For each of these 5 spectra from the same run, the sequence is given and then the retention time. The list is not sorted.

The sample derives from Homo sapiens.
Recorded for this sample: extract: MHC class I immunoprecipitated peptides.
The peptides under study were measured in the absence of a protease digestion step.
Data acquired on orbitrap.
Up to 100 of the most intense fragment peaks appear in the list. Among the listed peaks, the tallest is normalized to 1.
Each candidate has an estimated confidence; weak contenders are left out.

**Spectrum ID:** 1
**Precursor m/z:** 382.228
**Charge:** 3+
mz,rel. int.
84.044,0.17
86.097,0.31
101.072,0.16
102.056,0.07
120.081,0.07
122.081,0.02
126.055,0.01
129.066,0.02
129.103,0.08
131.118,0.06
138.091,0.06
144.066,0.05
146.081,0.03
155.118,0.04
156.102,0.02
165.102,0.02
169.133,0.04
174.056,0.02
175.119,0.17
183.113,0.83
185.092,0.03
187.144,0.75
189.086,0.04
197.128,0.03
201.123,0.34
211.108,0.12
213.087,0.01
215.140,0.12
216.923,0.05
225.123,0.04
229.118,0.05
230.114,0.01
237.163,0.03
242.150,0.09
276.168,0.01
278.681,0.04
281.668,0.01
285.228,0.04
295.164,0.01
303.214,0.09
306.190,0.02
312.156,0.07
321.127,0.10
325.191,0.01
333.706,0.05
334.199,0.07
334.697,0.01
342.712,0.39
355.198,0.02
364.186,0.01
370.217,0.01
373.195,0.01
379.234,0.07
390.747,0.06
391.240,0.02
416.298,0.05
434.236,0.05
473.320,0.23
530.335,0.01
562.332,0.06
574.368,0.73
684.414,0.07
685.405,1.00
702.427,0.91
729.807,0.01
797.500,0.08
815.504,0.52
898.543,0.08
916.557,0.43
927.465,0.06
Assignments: 175.119 = y1 +R, 303.214 = y2 +K, 416.298 = y3 +I, 473.320 = y4 +G, 237.163 = y4++, 574.368 = y5 +T, 702.427 = y6 +Q, 815.504 = y7 +L, 916.557 = y8 +T, 306.190 = y8+++, 229.118 = b2 +EV, 278.681 = y5-H2O++, 684.414 = y6-H2O, 685.405 = y6-NH3, 342.712 = y6-H2O++, 797.500 = y7-H2O, 898.543 = y8-H2O, 211.108 = b2-H2O, 312.156 = b3-H2O, 102.056 = a1, 201.123 = a2, 187.144 = internal TL-CO, 197.128 = internal TL-H2O, 215.140 = internal TL, 230.114 = internal QT, 242.150 = internal LQ, 84.044 = Imm-E-H2O, 86.097 = Imm-L/I, 101.072 = Imm-Q
Likeliest peptide: EVTLQTGIKR (confidence 0.99)
Elution time: 39.7 minutes

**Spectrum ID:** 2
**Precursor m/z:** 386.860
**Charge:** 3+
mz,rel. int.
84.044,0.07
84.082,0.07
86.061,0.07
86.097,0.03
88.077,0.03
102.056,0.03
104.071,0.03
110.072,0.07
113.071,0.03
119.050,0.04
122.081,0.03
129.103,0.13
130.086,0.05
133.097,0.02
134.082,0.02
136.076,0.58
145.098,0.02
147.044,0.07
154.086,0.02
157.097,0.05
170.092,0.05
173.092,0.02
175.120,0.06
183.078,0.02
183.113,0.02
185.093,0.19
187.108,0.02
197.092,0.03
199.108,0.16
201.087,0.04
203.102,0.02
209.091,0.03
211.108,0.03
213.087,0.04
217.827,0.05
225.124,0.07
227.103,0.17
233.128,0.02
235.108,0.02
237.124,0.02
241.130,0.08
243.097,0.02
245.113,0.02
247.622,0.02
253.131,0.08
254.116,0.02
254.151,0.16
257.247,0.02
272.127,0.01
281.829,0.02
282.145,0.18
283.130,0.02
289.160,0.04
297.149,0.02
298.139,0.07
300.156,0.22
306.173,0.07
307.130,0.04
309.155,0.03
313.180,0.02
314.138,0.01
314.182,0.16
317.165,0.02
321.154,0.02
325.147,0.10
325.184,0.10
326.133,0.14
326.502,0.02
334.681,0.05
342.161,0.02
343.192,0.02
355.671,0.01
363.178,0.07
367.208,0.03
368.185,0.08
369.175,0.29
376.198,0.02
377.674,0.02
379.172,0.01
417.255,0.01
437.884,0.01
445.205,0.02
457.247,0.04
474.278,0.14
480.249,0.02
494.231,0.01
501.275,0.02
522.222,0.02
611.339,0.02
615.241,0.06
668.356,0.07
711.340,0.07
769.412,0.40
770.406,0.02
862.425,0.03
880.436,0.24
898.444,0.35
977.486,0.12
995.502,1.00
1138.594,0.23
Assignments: 175.120 = y1 +R, 289.160 = y2 +N, 417.255 = y3 +K, 474.278 = y4 +G, 611.339 = y5 +H, 306.173 = y5++, 668.356 = y6 +G, 334.681 = y6++, 769.412 = y7 +T, 898.444 = y8 +E, 300.156 = y8+++, 995.502 = y9 +P, 457.247 = y4-NH3, 376.198 = y7-H2O++, 880.436 = y8-H2O, 977.486 = y9-H2O, 233.128 = a2, 199.108 = internal PE-CO, 209.091 = internal PE-H2O, 227.103 = internal PE, 84.044 = Imm-E-H2O, 84.082 = Imm-K-NH3, 102.056 = Imm-E, 110.072 = Imm-H, 136.076 = Imm-Y
Likeliest peptide: YPETGHGKNR (confidence 0.99)
Elution time: 12.0 minutes

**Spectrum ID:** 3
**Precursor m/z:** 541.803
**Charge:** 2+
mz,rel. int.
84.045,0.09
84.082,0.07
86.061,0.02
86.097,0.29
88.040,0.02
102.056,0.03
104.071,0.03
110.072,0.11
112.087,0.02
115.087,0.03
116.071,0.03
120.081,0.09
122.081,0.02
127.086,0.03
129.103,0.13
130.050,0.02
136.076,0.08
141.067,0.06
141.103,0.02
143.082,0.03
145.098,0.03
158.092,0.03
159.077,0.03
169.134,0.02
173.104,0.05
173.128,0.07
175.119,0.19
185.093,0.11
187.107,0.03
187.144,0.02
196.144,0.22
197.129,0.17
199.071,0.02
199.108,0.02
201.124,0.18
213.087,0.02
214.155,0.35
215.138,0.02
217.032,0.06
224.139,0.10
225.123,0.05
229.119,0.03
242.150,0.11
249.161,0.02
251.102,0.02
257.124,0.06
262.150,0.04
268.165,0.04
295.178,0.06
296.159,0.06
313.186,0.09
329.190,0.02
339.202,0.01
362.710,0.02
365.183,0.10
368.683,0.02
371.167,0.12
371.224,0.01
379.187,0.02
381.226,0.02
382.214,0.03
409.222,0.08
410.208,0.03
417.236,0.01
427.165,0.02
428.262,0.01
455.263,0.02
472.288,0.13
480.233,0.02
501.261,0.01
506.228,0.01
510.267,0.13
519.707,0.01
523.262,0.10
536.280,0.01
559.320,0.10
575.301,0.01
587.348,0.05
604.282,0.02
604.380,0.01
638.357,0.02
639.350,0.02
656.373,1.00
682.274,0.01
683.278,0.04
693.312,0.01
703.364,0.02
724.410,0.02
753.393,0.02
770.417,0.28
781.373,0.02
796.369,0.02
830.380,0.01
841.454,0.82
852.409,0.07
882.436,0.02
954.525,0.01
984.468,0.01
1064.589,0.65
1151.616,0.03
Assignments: 175.119 = y1 +R, 262.150 = y2 +S, 472.288 = y4 +PI, 559.320 = y5 +S, 656.373 = y6 +P, 770.417 = y7 +N, 841.454 = y8 +A, 242.150 = b2 +QI, 313.186 = b3 +A, 158.092 = y1-NH3, 455.263 = y4-NH3, 638.357 = y6-H2O, 639.350 = y6-NH3, 753.393 = y7-NH3, 224.139 = b2-H2O, 225.123 = b2-NH3, 295.178 = b3-H2O, 296.159 = b3-NH3, 409.222 = b4-H2O, 410.208 = b4-NH3, 214.155 = a2, 173.128 = internal IS-CO, 185.093 = internal PS, 201.124 = internal IS, 84.045 = Imm-Q-NH3, 86.097 = Imm-L/I, 112.087 = Imm-R-NH3
Likeliest peptide: QIANPSPISR (confidence 0.99)
Elution time: 41.1 minutes

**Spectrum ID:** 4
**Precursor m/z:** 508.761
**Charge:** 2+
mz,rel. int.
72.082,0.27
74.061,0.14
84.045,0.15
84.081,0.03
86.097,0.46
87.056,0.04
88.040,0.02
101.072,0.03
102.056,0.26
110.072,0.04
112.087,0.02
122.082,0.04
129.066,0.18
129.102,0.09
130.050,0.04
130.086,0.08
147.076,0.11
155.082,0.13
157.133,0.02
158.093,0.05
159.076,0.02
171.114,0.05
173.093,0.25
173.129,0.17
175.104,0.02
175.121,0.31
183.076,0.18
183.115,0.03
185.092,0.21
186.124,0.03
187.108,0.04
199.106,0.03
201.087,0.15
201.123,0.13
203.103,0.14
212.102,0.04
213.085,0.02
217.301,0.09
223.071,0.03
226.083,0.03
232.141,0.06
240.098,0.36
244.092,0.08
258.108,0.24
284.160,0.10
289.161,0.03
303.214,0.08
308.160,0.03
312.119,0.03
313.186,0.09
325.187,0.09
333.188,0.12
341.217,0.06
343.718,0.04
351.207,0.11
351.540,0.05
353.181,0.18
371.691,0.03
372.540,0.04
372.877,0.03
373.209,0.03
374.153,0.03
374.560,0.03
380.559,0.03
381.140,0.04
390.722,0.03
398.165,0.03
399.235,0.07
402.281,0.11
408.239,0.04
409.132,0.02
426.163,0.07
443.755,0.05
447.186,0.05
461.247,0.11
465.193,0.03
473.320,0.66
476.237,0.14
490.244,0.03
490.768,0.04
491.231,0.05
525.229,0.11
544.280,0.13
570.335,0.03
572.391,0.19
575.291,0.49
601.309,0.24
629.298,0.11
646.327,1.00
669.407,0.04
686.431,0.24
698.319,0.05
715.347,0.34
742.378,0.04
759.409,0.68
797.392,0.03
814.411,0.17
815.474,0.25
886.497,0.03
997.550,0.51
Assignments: 175.121 = y1 +R, 232.141 = y2 +G, 333.188 = y3 +T, 461.247 = y4 +Q, 575.291 = y5 +N, 646.327 = y6 +A, 759.409 = y7 +I, 258.108 = b2 +EQ, 158.093 = y1-NH3, 629.298 = y6-NH3, 742.378 = y7-NH3, 371.691 = y7-NH3++, 240.098 = b2-H2O, 353.181 = b3-H2O, 102.056 = a1, 313.186 = internal QIA, 74.061 = Imm-T, 84.045 = Imm-E-H2O, 86.097 = Imm-L/I, 87.056 = Imm-N, 101.072 = Imm-Q, 112.087 = Imm-R-NH3
Likeliest peptide: EQIANQTGR (confidence 0.99)
Elution time: 19.6 minutes

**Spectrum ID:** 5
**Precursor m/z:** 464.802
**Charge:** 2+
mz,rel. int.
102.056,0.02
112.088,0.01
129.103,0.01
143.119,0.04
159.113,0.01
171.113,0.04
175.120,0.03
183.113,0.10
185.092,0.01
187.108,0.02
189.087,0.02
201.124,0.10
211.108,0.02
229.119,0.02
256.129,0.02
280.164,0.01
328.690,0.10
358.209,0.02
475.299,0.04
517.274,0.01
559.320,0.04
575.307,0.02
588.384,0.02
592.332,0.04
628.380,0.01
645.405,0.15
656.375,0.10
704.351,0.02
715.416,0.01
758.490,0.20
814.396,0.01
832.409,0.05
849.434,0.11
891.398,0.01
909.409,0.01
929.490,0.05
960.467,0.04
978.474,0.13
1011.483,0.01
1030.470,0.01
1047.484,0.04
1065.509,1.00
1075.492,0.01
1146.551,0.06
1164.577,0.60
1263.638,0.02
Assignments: 175.120 = y1 +R, 475.299 = y4 +ATK, 588.384 = y5 +I, 645.405 = y6 +G, 758.490 = y7 +I, 171.113 = b2 +AV, 628.380 = y6-NH3, 143.119 = a2, 112.088 = Imm-R-NH3
Likeliest peptide: AVIGIATKR (confidence 0.99)
Further peaks fit a co-eluting peptide: EVVSEQEFRNR, 3+, precursor 464.90. Ions: 229.119 = b2, 592.332 = y4, 849.434 = y6, 978.474 = y7, 1065.509 = y8, 1164.577 = y9, 1263.638 = y10
Elution time: 37.3 minutes